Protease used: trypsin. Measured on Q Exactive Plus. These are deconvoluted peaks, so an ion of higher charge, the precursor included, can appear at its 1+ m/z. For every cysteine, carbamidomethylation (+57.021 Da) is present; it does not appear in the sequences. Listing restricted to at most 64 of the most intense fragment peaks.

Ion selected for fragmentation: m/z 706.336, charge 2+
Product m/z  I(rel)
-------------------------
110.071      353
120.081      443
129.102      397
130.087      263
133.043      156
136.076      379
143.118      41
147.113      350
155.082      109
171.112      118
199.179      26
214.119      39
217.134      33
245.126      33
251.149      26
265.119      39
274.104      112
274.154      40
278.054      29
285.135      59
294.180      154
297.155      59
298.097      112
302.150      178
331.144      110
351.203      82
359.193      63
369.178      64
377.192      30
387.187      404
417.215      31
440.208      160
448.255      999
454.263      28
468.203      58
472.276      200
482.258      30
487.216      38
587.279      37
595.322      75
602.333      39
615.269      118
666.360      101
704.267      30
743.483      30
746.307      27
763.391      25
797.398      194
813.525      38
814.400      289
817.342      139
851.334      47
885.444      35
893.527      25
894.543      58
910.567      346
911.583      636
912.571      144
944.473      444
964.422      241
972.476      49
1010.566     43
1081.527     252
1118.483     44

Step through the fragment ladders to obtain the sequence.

The precursor is at m/z 706.336, its charge is 2+, and its neutral mass is 1410.657 Da.

Stepping through the y ions from the C-terminus, beginning from water plus a proton (19.018):
y1 147.113: +128.095 = K
y2 294.180: +147.067 = F
y3 351.203: +57.023 = G
y4 448.255: +97.052 = P
y5 595.322: +147.067 = F
y6 666.360: +71.038 = A
y7 797.398: +131.038 = M
y8 944.473: +147.075 = F
y9 1081.527: +137.054 = H
Last y -> MH+ (whole peptide): 330.14 = an unread stretch

We read the b series from the N-terminus, starting from a proton (1.007):
b2 171.112: +170.105 = maybe A + V, or G + L/I; order not shown
b3 331.144: +160.032 = C(+57.02)
b4 468.203: +137.059 = H
b5 615.269: +147.066 = F
b6 746.307: +131.038 = M
b7 817.342: +71.035 = A
b8 964.422: +147.080 = F
b10 1118.483: +154.061 = maybe G + P; order not shown
From the last b ion to the whole peptide (MH+ - H2O): 275.17 = maybe F + K; order not shown

Partial sequence: [170.105]CHFMAFPGFK.

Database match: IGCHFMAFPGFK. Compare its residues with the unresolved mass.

170.105 Da is IG, whose residues add up to 170.106.
Total: 1410.658 Da calculated, 1410.657 Da from the precursor.

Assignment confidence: 99%
Peaks accounted for: 110.071 (immonium H), 120.081 (immonium F), 129.102 (y1-18), 130.087 (y1-17), 133.043 (immonium C(cam)), 143.118 (a2), 147.113 (y1), 155.082 (int. PG), 171.112 (b2), 217.134 (int. FP-28), 245.126 (int. FP), 285.135 (int. HF), 294.180 (y2), 298.097 (int. CH), 302.150 (int. FPG), 331.144 (b3), 351.203 (y3), 440.208 (a4), 448.255 (y4), 468.203 (b4), 587.279 (a5), 595.322 (y5), 615.269 (b5), 666.360 (y6), 746.307 (b6), 797.398 (y7), 817.342 (b7), 944.473 (y8), 964.422 (b8), 1081.527 (y9), 1118.483 (b10)